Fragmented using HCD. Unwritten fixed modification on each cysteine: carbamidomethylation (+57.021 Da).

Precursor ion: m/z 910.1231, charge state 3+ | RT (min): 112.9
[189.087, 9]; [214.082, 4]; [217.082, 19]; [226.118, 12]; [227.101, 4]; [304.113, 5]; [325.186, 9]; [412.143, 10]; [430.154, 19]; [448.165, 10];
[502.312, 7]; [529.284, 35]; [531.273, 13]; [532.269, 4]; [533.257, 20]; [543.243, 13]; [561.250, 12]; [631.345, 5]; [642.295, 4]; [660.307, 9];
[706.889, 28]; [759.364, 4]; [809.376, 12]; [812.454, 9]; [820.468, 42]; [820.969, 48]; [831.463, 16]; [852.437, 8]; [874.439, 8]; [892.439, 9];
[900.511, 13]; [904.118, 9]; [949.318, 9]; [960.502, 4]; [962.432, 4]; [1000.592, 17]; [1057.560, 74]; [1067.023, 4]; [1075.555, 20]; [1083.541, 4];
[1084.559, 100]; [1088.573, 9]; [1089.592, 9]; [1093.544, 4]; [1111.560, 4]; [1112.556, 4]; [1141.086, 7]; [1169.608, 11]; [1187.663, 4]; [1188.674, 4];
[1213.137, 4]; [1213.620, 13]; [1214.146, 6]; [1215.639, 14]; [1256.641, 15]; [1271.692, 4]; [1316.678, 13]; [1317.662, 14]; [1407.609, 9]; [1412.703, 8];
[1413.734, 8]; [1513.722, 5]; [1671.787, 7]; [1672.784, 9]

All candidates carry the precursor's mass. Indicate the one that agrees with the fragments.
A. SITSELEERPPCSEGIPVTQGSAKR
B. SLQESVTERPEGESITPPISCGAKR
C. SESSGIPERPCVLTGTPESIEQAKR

SESSGIPERPCVLTGTPESIEQAKR, choice C. Ion types: b and y; matched: 0 for A, 0 for B and 20 for C.

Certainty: 0.99
Assigned peaks: a2 = 189.087, b2 = 217.082, int(PE) = 227.101, b3 = 304.113, b5-H2O = 430.154, b5 = 448.165, y4 = 502.312, y9 2+ = 529.284, a6 = 533.257, b6-H2O = 543.243, b6 = 561.250, y5 = 631.345, y7 = 831.463, precursor-H2O 3+ = 904.118, y8 = 960.502, y9 = 1057.560, y19-H2O 2+ = 1075.555, y19 2+ = 1084.559, y20 2+ = 1141.086, y21 2+ = 1169.608, y22 2+ = 1213.137, y11 = 1215.639, y23 2+ = 1256.641, y12 = 1316.678, b13 = 1412.703, b14 = 1513.722, b16 = 1671.787, b16 isotope = 1672.784